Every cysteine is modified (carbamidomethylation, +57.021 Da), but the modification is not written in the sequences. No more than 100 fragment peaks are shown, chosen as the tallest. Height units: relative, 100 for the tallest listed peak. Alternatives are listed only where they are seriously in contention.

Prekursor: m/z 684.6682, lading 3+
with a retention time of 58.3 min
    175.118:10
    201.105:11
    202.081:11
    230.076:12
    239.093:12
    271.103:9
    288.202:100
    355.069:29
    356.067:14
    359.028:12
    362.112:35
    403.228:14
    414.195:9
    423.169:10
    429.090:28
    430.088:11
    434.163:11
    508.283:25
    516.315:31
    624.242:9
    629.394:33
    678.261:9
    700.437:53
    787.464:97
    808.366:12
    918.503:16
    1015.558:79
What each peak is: 175.118: y1; 288.202: y2; 403.228: y3; 516.315: y4; 629.394: y5; 700.437: y6; 787.464: y7; 918.503: y8; 1015.558: y9; 508.283: y9 2+; 202.081: b2; 362.112: b3; 624.242: b5; 808.366: b7; 230.076: int. ND; 414.195: int. ALND; 423.169: int. CYV
Candidates, best first:
1. SNCYVALNDPMSAILDLR (near certain)
PTMs: only the fixed ones
Molecular formula: C87H142N24O29S2
Calculated mass: 2050.9816 Da
Precursor mass error: +0.6 ppm
Share of listed intensity explained: 79%
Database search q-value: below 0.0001
Protein: J domain-containing protein (NEZAVI_LOCUS12005, A0A9P0HIW6)
Residues: 190-207
Precursor neutral mass: 2050.983 Da

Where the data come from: The sample under study is from Nezara viridula. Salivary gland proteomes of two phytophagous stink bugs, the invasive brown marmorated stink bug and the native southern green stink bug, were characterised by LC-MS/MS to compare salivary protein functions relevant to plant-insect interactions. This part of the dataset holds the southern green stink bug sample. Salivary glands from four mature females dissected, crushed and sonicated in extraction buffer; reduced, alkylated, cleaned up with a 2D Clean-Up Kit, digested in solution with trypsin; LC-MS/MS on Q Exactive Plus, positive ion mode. Protein digestion was performed with trypsin. Data acquired on Q Exactive Plus.